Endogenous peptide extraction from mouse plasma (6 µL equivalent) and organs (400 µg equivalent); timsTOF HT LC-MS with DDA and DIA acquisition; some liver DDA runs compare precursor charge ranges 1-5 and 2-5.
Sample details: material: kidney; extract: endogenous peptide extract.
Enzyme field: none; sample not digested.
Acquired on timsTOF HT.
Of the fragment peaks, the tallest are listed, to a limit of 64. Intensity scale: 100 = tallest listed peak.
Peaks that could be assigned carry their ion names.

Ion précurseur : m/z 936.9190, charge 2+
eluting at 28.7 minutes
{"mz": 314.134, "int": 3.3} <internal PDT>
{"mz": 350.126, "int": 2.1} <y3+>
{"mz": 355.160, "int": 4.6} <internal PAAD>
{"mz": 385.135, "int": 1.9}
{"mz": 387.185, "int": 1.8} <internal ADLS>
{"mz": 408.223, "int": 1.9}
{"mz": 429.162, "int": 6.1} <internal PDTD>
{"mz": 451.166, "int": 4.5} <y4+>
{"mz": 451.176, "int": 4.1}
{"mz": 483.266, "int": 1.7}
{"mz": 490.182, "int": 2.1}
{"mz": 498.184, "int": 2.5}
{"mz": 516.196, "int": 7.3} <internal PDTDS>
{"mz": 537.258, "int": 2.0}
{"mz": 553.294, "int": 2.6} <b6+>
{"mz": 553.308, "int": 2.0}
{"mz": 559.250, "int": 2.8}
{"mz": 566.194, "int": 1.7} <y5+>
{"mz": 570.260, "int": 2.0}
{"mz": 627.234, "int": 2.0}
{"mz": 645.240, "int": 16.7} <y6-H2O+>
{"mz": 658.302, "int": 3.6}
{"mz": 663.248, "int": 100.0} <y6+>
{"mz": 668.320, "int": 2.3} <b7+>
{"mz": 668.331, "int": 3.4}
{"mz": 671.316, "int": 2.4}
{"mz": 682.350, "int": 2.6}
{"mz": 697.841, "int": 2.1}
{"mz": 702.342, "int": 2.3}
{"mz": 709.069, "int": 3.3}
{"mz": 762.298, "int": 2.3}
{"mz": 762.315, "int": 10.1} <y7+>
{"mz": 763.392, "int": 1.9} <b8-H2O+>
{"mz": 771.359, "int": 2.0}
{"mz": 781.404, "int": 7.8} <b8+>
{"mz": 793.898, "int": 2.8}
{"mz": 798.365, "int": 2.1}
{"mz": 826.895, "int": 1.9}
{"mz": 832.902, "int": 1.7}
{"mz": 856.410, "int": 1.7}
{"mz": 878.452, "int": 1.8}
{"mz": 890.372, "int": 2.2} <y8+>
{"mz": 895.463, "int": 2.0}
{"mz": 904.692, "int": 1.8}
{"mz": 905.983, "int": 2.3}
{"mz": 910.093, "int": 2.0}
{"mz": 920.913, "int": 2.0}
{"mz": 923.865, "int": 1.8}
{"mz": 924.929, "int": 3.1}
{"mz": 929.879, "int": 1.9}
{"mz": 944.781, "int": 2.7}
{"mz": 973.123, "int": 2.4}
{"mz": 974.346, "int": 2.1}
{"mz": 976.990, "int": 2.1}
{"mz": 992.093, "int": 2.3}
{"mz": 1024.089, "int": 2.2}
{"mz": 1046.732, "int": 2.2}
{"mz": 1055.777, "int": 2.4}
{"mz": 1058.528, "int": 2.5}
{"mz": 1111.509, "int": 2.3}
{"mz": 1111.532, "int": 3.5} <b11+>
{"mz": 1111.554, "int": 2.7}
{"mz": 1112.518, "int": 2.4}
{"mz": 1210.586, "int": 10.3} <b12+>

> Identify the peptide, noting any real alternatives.
VDVPAADLSDQVPDTDSE [0.99]

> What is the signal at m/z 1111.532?
The m/z 1111.532 peak is b11+, meaning the first 11 residues (VDVPAADLSDQ), charge 1+.

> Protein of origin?
Complement C3 (C3, P01027), residues 960 to 977.